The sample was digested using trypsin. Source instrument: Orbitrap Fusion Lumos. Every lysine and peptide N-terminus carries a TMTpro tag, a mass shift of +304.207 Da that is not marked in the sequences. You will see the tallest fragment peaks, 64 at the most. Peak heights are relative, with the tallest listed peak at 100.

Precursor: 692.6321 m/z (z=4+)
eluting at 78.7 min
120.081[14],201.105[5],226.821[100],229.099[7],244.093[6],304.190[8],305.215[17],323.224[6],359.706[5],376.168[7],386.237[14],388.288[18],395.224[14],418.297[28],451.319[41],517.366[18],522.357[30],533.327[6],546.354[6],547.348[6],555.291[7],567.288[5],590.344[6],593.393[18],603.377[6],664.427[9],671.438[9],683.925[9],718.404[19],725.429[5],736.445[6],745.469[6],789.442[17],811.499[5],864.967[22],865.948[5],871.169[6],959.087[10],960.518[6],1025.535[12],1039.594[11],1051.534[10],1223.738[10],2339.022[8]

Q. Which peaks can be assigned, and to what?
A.
y1	451.319
y2	522.357
y3	593.393
y4	664.427
y5	811.499
y7	1039.594
y8++	736.445
b1	418.297
b2	533.327
b3	590.344
b4	718.404
b5	789.442
b7	1051.534
b10++	864.967
PM-CO internal	201.105
PM internal	229.099
PMF internal	376.168
NK internal	547.348
imm. F	120.081
tag ion	305.215

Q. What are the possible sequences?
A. IN(deam)GQAFDMNKPMFAAAK
Est. probability: 99%
Competing matches: none